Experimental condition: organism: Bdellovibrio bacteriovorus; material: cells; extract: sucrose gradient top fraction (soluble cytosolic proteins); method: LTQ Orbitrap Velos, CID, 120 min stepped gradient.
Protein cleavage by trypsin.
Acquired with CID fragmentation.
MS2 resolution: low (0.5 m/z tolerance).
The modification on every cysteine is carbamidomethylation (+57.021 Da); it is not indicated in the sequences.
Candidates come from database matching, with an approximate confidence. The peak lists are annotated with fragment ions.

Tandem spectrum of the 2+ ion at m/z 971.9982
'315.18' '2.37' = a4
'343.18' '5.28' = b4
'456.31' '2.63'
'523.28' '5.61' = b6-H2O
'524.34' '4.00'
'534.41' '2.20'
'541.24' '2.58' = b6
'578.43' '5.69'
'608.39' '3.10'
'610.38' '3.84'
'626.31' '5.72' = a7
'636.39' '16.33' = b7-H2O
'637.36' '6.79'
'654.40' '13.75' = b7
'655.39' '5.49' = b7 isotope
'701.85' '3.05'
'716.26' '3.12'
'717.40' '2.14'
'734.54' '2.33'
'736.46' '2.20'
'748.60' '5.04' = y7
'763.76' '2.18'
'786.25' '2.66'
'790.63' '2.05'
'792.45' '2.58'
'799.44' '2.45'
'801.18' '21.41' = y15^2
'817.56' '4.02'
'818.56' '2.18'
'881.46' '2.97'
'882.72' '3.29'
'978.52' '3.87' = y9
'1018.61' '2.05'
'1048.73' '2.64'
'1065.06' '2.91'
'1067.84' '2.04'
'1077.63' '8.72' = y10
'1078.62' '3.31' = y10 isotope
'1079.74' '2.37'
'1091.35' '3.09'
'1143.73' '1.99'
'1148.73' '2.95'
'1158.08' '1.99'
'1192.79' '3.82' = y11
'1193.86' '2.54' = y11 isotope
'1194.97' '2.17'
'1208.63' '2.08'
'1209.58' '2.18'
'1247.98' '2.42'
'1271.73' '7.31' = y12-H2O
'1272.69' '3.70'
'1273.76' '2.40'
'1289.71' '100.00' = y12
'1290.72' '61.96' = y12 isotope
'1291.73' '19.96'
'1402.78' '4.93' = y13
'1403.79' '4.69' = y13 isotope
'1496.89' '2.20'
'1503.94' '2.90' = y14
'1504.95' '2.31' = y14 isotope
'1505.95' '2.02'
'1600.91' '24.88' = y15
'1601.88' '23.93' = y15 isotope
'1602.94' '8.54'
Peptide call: PGGMPTLPDVTENTLTATK - highly likely
Modified residues: none | Chemical formula: C83H139N21O30S | Mass error: +5.2 ppm | Share of listed intensity explained: 71% | Bonds covered: 8 of 18 | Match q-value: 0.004 | Organism: Bdellovibrio bacteriovorus | Observed mass: 1941.982 Da | Stretches of unproven order: P1-M4, T11-E12, N13-K19